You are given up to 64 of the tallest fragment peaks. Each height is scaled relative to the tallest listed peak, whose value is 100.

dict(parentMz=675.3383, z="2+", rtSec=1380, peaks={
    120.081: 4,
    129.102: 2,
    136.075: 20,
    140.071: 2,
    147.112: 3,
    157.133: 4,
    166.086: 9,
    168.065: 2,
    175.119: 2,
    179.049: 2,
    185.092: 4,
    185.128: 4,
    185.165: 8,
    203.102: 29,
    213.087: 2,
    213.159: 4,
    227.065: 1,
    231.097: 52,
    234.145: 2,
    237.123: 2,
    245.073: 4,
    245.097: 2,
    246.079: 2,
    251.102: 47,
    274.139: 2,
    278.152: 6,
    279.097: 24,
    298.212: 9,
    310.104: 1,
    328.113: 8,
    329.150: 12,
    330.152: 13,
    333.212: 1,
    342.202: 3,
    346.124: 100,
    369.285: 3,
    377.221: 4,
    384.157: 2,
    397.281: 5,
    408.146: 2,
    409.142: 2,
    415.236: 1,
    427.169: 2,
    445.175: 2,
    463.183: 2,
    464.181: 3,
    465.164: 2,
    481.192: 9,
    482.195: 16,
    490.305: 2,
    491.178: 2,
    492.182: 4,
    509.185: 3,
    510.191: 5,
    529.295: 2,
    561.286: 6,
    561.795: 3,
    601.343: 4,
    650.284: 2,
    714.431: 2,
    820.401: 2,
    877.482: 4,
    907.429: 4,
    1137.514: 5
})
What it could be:
1. IVTESGITDQMR (confidence 0.90)
PTMs: none
Elemental formula: C55H96N16O21S
Precursor mass error: -2.7 ppm
Intensity explained: 6%
Bond coverage: 5 of 11
Observed mass: 1348.662 Da
Order not shown by the fragments: I1-V2, T3-E4, G6-I7, T8-M11
Assignments: y1 175.119, a2 185.165, b2 213.159, y5 650.284, y7 820.401, y8 907.429, y10 1137.514

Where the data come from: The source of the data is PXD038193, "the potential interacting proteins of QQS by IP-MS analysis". Sample origin: Arabidopsis thaliana. The study looks for proteins that interact with QQS in Arabidopsis anthers at flower stages 12-15. Anthers from plants overexpressing tagged QQS (35S:QQS-Flag or 35S:QQS-GFP) and from wild type were immunoprecipitated with anti-FLAG or anti-GFP and analysed by MS. Wild type serves as the background control for each tag. Sample conditions: material: anthers; time: flower stage 12-15; genotype: wild type; extract: anti-FLAG immunoprecipitation. Protein cleavage by trypsin. Instrument = LTQ; fragmentation = HCD.